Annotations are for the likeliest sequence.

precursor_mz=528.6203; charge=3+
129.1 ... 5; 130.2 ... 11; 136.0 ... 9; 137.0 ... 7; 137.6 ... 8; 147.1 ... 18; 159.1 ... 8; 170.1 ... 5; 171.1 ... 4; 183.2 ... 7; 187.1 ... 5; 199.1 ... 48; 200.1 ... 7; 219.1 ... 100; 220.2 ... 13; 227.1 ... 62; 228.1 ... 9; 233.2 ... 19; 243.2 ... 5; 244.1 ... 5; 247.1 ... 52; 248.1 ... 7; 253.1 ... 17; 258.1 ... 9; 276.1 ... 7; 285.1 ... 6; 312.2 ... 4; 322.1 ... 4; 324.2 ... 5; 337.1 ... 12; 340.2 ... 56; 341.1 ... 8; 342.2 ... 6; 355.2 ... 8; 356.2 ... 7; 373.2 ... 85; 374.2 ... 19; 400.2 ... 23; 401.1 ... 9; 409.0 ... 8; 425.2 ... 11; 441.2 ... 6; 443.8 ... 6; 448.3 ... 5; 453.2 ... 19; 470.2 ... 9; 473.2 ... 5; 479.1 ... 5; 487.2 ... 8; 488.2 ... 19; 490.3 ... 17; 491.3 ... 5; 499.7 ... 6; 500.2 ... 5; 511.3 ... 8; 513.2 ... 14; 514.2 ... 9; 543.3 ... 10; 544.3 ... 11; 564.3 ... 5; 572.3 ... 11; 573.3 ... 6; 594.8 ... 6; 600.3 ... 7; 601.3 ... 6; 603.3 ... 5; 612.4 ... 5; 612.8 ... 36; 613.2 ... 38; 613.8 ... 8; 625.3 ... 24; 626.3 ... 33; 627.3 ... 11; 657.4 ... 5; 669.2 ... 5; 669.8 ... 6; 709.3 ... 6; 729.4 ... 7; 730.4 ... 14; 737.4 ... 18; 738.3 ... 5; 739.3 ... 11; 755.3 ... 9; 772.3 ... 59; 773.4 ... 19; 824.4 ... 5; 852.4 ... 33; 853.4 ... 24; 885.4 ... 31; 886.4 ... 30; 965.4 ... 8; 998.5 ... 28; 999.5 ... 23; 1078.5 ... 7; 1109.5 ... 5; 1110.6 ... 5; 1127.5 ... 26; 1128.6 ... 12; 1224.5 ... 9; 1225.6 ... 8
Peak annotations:
y1+ +K 147.1
y2+ +E 276.1
y3+ +P 373.2
y3++ 187.1
y4+ +D 488.2
y5+ +H 625.3
y6+ +F 772.3
y7+ +L 885.4
y8+ +L 998.5
y8++ 499.7
y9+ +E 1127.5
y9++ 564.3
y10+ +P 1224.5
y10++ 613.2
y10+++ 409.0
y11++ +L 669.2
b2+ +VF 247.1
y1-H2O+ 129.1
y3-H2O+ 355.2
y4-H2O+ 470.2
y9-H2O+ 1109.5
a2+ 219.1
y2-H2O+ or y6+++ 258.1
y3+ M+1 374.2
y6+ M+1 773.4
y8+ M+1 999.5
y9+ M+1 1128.6
y10+ M+1 1225.6
Ranking:
* VFLPELLFHDPEK	very strong, 99%
Mods: none
Chemical formula: C77H114N16O20
Precursor error: -0.3 ppm
Share of listed intensity explained: 43%
Cleavages seen: 11 of 12
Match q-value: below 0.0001
Taxon: Trichodesmium erythraeum

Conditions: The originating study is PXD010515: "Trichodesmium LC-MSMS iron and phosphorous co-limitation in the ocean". The sample was taken from Trichodesmium erythraeum IMS101. Conditions of this sample: strain: IMS101. The proteins were cleaved with trypsin. Instrument for these spectra: Orbitrap Fusion. MS2 resolution: low (0.5 m/z tolerance).